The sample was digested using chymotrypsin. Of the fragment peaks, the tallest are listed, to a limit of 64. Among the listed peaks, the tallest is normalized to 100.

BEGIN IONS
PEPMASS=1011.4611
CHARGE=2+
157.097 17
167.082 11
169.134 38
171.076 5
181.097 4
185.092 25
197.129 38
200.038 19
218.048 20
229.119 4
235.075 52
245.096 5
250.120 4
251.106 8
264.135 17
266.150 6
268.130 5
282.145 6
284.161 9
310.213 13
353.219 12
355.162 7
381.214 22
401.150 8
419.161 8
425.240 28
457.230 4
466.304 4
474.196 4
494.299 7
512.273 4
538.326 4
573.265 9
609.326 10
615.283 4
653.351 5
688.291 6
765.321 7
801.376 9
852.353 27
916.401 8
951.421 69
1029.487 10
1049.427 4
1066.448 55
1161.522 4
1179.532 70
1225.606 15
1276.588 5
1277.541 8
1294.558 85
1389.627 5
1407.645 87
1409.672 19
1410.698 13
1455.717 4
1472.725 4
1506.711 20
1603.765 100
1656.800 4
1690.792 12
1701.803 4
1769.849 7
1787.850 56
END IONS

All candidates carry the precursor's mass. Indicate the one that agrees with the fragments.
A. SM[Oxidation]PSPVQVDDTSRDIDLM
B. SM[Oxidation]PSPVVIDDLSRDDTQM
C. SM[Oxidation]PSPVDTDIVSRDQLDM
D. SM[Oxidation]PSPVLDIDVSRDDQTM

It's D: SM[Oxidation]PSPVLDIDVSRDDQTM. b and y ions that find a matching peak: 8 for A, 10 for B, 8 for C and 15 for D.

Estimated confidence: 99%
Peak assignments: internal PS-CO = 157.10 | internal PS-H2O = 167.08 | internal PV-CO = 169.13 | b2-CH4SO = 171.08 | internal PS = 185.09 | internal PV = 197.13 | internal LD = 229.12 | b2 = 235.08 | internal M[Oxidation]P = 245.10 | y2 = 251.11 | internal PSP-H2O = 264.14 | internal SPV-H2O = 266.15 | b3-CH4SO = 268.13 | internal PSP = 282.15 | internal SPV = 284.16 | internal PVL = 310.21 | b4-CH4SO = 355.16 | internal PSPV = 381.21 | b4-H2O = 401.15 | b4 = 419.16 | internal PVLD = 425.24 | internal LDID = 457.23 | internal SRDD = 474.20 | internal PSPVL = 494.30 | internal PVLDI = 538.33 | internal PSPVLD = 609.33 | b6 = 615.28 | internal PVLDID = 653.35 | y6 = 765.32 | y7 = 852.35 | y8 = 951.42 | y9-NH3 = 1049.43 | y9 = 1066.45 | y10-H2O = 1161.52 | y10 = 1179.53 | y11-NH3 = 1277.54 | y11 = 1294.56 | y12-H2O = 1389.63 | y12 = 1407.65 | y13 = 1506.71 | y14 = 1603.77 | y15 = 1690.79 | y16-H2O = 1769.85 | y16 = 1787.85